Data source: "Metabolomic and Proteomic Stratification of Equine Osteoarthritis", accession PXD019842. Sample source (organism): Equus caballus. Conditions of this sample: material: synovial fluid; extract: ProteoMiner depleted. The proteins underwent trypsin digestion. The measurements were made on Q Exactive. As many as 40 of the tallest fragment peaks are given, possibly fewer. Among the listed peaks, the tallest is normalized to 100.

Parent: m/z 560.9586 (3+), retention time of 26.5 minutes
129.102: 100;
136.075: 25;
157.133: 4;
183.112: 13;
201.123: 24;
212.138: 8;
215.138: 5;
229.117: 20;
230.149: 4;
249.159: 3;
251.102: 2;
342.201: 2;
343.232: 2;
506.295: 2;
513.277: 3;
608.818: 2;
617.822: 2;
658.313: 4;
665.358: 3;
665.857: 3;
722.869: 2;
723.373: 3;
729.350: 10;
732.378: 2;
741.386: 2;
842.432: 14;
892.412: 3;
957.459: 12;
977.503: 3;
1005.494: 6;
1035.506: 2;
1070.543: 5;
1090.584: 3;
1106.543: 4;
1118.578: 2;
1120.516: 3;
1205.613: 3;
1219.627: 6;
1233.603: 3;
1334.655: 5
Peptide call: KAFTSSTYLQIHER
Probability correct: 90%
Competing matches: none in contention
Modifications: none
Elemental formula: C75H117N21O23
Calculated mass: 1679.8631 Da
Intensity explained: 16%
Backbone bonds with an ion: 4 of 13
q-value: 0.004
Order not fixed by the main ion series: K1-A2, S5-T7, Y8-R14
Explained peaks: {"136.075": "immonium Y", "183.112": "b2-NH3", "723.373": "b7", "732.378": "y12-H2O 2+", "741.386": "y12 2+", "1233.603": "y10", "1334.655": "y11"}